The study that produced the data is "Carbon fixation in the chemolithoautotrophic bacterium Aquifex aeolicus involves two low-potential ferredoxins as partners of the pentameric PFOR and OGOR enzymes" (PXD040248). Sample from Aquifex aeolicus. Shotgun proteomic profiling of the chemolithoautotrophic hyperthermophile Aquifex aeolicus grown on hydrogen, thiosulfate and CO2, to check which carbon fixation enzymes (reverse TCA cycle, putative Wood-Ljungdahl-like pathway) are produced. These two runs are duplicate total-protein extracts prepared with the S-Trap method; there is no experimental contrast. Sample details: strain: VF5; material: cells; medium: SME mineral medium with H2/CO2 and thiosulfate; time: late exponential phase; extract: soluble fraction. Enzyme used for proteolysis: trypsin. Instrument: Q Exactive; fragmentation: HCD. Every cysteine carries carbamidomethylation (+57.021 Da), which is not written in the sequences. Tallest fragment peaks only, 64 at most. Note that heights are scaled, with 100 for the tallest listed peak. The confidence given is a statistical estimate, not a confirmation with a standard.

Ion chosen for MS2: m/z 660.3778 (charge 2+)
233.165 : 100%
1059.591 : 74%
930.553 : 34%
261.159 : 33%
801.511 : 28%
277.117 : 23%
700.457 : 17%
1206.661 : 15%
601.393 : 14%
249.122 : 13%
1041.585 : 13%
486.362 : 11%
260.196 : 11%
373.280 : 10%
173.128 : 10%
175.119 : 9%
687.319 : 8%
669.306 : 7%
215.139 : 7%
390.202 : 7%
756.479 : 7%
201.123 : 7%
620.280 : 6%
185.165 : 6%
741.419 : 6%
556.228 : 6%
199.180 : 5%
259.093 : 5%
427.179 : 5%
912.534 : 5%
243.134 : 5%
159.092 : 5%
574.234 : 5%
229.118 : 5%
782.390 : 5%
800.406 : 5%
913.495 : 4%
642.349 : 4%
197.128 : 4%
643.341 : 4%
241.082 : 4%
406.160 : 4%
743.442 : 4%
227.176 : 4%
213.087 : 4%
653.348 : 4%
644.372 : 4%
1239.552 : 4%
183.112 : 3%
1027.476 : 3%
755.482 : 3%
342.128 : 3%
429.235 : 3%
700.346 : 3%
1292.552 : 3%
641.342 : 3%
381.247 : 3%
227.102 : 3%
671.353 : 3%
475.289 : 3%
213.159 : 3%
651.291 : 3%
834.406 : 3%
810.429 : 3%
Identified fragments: a2 = 233.17, y9 = 1059.59, y8 = 930.55, b2 = 261.16, y7 = 801.51, int(FE) = 277.12, y6 = 700.46, y10 = 1206.66, y5 = 601.39, int(FE-CO) = 249.12, y9-H2O = 1041.59, y4 = 486.36, y2 = 260.20, y3 = 373.28, int(TV-CO) = 173.13, b3 = 390.20, int(TV) = 201.12, int(LL-CO) = 199.18, int(EE) = 259.09, y8-H2O = 912.53, int(DL) = 229.12, int(EE-H2O) = 241.08, int(FEE) = 406.16, int(LL) = 227.18, int(TV-H2O) = 183.11, int(TVDL) = 429.24
Sequence: LFEETVDLLLK
Match confidence: 99%
Mods: none
Monoisotopic mass: 1318.7384 Da
Error: +2.0 ppm
Matched intensity: 73%
Backbone bonds with an ion: 9 of 10
Organism: Aquifex aeolicus